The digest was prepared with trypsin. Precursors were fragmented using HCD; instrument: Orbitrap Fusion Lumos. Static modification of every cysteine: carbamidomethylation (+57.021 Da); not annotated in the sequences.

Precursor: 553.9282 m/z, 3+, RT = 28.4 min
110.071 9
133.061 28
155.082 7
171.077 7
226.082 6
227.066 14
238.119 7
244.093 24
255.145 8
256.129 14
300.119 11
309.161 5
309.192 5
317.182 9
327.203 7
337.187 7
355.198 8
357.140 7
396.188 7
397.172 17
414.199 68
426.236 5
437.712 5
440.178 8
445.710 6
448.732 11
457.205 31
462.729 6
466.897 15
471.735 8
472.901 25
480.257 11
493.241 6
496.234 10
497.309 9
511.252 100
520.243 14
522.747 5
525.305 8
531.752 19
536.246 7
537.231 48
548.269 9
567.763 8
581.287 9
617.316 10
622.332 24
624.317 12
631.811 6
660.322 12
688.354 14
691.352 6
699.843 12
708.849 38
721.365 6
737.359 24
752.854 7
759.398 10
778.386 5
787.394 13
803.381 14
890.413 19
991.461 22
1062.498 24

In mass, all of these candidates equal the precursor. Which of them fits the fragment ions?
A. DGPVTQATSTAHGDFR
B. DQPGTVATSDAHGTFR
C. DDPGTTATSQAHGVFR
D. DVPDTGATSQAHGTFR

DQPGTVATSDAHGTFR, candidate B.

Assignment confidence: confident
Annotated peaks:
y14++ 708.85
y14+++ 472.90
y10 1062.50
b2 244.09
y9 991.46
y10++ 531.75
y8 890.41
y6 688.35
b2-NH3 227.07
PGT internal 256.13
y7 803.38
y14-H2O++ 699.84
y13++ 660.32
y4 480.26
y5 617.32
y9++ 496.23
immonium H 110.07
y11++ 581.29
PGTV internal 355.20
PGT-H2O internal 238.12
y12++ 631.81
y8++ 445.71
b2-H2O 226.08
y5++ 309.16
PGTVA internal 426.24
y10-H2O++ 522.75